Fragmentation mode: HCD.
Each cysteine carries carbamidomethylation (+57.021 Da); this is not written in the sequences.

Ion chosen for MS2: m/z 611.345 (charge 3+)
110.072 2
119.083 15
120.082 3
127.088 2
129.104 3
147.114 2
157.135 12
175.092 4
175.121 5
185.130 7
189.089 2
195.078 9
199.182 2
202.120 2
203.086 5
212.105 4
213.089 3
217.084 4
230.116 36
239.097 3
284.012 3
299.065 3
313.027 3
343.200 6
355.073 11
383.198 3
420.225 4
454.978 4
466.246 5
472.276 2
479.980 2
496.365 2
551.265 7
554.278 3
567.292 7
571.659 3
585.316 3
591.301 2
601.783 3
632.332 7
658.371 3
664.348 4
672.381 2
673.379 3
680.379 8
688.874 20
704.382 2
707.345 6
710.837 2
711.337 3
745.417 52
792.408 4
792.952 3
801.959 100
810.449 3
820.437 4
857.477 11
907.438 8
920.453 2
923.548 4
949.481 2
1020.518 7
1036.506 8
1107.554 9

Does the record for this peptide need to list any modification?
The answer is no.

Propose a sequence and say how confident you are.
- TQILLRPGASDLTGSFR, probability 0.99

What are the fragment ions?
120.082: imm. F; 175.121: y1; 202.120: a2; 212.105: b2-H2O; 213.089: b2-NH3; 230.116: b2; 343.200: b3; 466.246: y4; 496.365: internal ILLR; 554.278: y11^2; 567.292: y5; 632.332: y12^2; 680.379: y6; 688.874: y13^2; 745.417: y14^2; 792.952: y15-H2O^2; 801.959: y15^2; 857.477: y16-NH3^2; 1107.554: y11

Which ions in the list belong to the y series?
y1, y4, y5, y6, y11, y12, y13, y14 and y15.

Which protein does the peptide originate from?
Dolichol-phosphate mannosyltransferase subunit 1 (DPM1, O60762), residues 172 to 188.

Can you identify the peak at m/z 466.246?
The annotation at m/z 466.246 is y4, which stands for the last 4 residues (GSFR), charge 1+.

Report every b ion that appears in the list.
b2 and b3.